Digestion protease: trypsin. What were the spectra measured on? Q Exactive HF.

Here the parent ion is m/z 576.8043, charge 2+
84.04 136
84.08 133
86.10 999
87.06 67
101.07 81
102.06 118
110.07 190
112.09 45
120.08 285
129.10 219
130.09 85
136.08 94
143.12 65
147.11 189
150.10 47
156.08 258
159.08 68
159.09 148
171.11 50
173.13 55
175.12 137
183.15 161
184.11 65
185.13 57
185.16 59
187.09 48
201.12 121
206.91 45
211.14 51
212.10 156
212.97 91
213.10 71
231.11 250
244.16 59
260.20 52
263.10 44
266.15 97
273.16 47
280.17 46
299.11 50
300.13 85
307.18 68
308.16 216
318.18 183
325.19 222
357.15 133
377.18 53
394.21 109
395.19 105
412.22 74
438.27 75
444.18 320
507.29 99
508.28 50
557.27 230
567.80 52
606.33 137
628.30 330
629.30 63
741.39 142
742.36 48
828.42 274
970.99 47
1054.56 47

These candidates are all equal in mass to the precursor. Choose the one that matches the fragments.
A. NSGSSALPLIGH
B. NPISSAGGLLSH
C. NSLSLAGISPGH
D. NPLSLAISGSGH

The answer is D, NPLSLAISGSGH. The b and y ion matches total 2 for A, 6 for B, 2 for C and 12 for D.

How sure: firm
Peaks accounted for: imm(L/I) (86.10) | a1 (87.06) | imm(H) (110.07) | y1 (156.08) | int LS-28 (173.13) | int PL-28 (183.15) | a2 (184.11) | int LA (185.13) | int LS (201.12) | int PL (211.14) | b2 (212.10) | y2 (213.10) | y3 (300.13) | b3-18 (307.18) | b3-17 (308.16) | b3 (325.19) | y4 (357.15) | b4-18 (394.21) | b4-17 (395.19) | b4 (412.22) | y5 (444.18) | b5-18 (507.29) | b5-17 (508.28) | y6 (557.27) | parent-18(2+) (567.80) | y7 (628.30) | y8 (741.39) | y9 (828.42)